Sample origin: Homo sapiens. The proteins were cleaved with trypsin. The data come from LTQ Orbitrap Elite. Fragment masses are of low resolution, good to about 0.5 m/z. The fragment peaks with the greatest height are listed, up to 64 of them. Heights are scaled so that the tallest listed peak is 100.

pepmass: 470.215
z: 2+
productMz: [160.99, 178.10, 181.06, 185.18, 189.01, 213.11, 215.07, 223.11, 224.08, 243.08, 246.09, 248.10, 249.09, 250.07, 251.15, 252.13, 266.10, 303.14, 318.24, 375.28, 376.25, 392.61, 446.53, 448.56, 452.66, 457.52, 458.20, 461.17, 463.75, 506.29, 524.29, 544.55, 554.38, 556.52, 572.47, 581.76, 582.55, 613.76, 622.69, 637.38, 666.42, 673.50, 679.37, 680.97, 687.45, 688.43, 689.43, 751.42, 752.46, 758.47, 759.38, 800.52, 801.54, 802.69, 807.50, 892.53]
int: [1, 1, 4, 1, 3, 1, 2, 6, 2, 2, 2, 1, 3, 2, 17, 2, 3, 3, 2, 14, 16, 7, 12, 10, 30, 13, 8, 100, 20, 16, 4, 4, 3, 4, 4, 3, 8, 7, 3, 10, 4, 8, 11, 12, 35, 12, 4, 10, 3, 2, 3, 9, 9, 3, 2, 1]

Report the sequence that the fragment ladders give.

The 2+ precursor ion, m/z 470.215, has neutral mass 938.415 Da.

y ladder, starting at 19.018 for water plus a proton, read from the C-terminus:
y? 181.06: +162.04 = residues left unassigned
y? 318.24: +137.18 = H
y? 375.28: +57.04 = G
y? 506.29: +131.01 = M
y? 637.38: +131.09 = M
y? 751.42: +114.04 = N
From the last y ion to the whole peptide (MH+): 188.00 = perhaps G + M, or S + T (order unknown)

b fragments, read from the N-terminus, starting with one proton (1.007):
b2 189.01: +188.00 = perhaps G + M, or S + T (order unknown)
b3 303.14: +114.13 = N
b? 759.38: +456.24 = residues left unassigned
MH+ - H2O - last b ion: 162.03 = residues left unassigned

That gives {188.00}NMMGH{162.04}; these steps do not settle the rest.

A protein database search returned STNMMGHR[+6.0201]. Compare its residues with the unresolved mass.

The gap of 188.00 is ST, calculated 188.080.
The gap of 162.04 is R[+6.0201], calculated 162.121.
The peptide's calculated mass is 938.416 Da.

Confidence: 99%
Annotation: 181.06 = y1 +R[+6.0201]; 318.24 = y2 +H; 375.28 = y3 +G; 506.29 = y4 +M; 637.38 = y5 +M; 751.42 = y6 +N; 376.25 = y6²⁺; 189.01 = b2 +ST; 303.14 = b3 +N; 759.38 = b7; 461.17 = prec-H2O²⁺; 752.46 = y6 isotope